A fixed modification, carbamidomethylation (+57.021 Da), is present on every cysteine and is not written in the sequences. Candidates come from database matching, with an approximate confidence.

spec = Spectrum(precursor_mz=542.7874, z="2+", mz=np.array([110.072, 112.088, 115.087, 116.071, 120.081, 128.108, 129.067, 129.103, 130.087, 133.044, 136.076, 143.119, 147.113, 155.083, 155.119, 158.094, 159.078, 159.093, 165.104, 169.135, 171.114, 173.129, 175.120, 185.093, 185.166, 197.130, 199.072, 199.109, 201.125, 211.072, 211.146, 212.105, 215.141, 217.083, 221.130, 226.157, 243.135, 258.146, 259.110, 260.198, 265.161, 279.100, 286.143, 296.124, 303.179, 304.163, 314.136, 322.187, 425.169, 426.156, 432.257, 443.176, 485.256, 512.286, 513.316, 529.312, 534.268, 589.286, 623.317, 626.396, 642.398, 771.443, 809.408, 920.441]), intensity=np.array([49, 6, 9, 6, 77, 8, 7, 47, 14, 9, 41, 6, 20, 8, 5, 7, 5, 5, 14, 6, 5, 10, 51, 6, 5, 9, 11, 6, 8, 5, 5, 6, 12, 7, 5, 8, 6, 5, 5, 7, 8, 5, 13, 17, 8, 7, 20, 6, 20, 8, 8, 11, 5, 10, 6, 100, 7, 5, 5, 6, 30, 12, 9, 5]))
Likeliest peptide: SPEELPKER
Estimated probability: 99%
Modifications: none; Formula: C46H77N13O17; Explained intensity: 39%; Protein match: Nuclear pore complex protein Nup214 (NUP214, P35658); Residues: 30-38; Measured neutral mass: 1083.560 Da; Termini: one end was not made by the enzyme
Matched peaks: y1 at 175.120, y2 at 304.163, y3 at 432.257, y4 at 529.312, y4^2 at 265.161, y5 at 642.398, y6 at 771.443, b2 at 185.093, b3 at 314.136, b4 at 443.176, y1-NH3 at 158.094, y4-NH3 at 512.286, b3-H2O at 296.124, b4-H2O at 425.169, a3 at 286.143, prec-NH3^2 at 534.268, imm. R-NH3 at 112.088

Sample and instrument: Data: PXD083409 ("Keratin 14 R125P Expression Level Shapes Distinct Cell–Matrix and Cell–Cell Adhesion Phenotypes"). Taxon: Homo sapiens. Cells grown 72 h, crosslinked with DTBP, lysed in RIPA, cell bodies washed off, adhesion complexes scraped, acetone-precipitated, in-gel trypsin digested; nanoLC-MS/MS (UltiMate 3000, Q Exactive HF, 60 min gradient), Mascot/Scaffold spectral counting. Recorded for this sample: material: integrin adhesion complexes from keratinocytes; time: 72 h culture; extract: DTBP-crosslinked integrin adhesion complex isolation, in-gel trypsin digestion. Proteins were subjected to digestion with trypsin. Instrument: Q Exactive HF.